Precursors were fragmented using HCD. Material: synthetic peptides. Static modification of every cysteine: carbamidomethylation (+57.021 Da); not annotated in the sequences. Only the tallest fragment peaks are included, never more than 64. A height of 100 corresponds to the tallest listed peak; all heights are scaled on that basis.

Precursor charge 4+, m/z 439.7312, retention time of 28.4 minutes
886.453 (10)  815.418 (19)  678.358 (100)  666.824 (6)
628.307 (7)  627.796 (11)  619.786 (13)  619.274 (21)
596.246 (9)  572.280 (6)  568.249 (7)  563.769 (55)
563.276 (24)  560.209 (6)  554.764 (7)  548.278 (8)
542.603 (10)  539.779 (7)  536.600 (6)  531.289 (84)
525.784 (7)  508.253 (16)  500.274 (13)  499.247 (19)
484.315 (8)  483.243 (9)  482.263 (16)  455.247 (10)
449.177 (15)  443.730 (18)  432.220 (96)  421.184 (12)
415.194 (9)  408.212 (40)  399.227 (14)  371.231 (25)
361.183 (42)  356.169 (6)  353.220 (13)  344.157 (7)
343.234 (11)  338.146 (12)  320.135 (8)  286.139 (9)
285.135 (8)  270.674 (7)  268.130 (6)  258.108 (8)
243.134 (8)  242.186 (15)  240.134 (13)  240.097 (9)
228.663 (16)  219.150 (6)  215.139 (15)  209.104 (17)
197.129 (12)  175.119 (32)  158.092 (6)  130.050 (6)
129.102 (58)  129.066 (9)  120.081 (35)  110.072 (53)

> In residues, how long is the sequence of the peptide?
Number of residues: 15.

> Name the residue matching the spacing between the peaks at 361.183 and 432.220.
The gap comes to 71.037. The residue that fits is alanine (A), residue mass 71.037.

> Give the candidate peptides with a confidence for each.
LKELEQEAHFVAGER (prob. 99%)

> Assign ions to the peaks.
Imm-H 110.072, Imm-F 120.081, internal AG 129.066, y1-17 158.092, y1 175.119, internal AH 209.104, internal EL-28 215.139, internal EQ-18 240.097, b2 242.186, internal EL 243.134, internal EQ 258.108, internal HF 285.135, internal EAH-18 320.135, internal EAH 338.146, a3 343.234, y3-17 344.157, b3-18 353.220, internal AHF 356.169, y3 361.183, b3 371.231, y7^2 408.212, y4-17 415.194, y4 432.220, y8^2 443.730, b4 484.315, y9-18^2 499.247, internal KELE 500.274, y9^2 508.253, y5 531.289, b9^2 539.779, y14^3 548.278, y10-18^2 563.276, y10-17^2 563.769, y10^2 572.280, y11-18^2 627.796, y6 678.358, y7 815.418, y8 886.453

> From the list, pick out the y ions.
y1, y3, y4, y5, y6, y7, y8, y9, y10 and y14.

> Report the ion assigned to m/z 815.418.
m/z 815.418 = y7; the last 7 residues (HFVAGER), charge 1+.

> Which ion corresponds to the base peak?
m/z 678.358 is y6: the last 6 residues (FVAGER), charge 1+.